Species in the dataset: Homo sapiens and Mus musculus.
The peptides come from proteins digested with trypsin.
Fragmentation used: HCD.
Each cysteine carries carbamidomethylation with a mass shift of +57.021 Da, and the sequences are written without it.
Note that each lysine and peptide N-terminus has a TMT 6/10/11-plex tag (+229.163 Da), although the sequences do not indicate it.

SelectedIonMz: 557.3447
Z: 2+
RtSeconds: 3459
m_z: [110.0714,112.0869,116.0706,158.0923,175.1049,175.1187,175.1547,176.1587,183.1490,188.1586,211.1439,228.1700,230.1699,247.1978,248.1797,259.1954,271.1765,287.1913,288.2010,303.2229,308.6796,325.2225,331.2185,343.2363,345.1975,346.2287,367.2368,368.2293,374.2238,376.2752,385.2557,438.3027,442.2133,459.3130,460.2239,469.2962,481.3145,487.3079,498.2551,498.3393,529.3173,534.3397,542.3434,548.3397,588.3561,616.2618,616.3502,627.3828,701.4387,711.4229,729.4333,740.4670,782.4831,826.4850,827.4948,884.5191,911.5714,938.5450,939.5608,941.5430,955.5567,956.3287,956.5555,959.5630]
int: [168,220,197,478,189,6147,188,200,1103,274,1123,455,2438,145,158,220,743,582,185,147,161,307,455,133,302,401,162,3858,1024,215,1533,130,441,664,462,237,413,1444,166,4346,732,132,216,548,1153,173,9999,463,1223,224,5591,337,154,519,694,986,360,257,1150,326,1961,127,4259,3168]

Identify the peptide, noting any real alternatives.
- GSIEIPLR (very high)

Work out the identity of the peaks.
112.09  Imm-R-NH3
158.09  y1-NH3
175.12  y1
183.15  internal IP-CO
211.14  internal IP
230.17  intact tag
259.20  a1
271.18  y2-NH3
287.19  b1
288.20  y2
346.23  a2
368.23  y3-NH3
374.22  b2
385.26  y3
459.31  a3
469.30  b3-H2O
481.31  y4-NH3
487.31  b3
498.34  y4
548.34  parent-H2O^2+
588.36  a4
616.35  b4
627.38  y5
701.44  a5
711.42  b5-H2O
729.43  b5
740.47  y6
826.49  b6
827.49  y7
911.57  a7
939.56  b7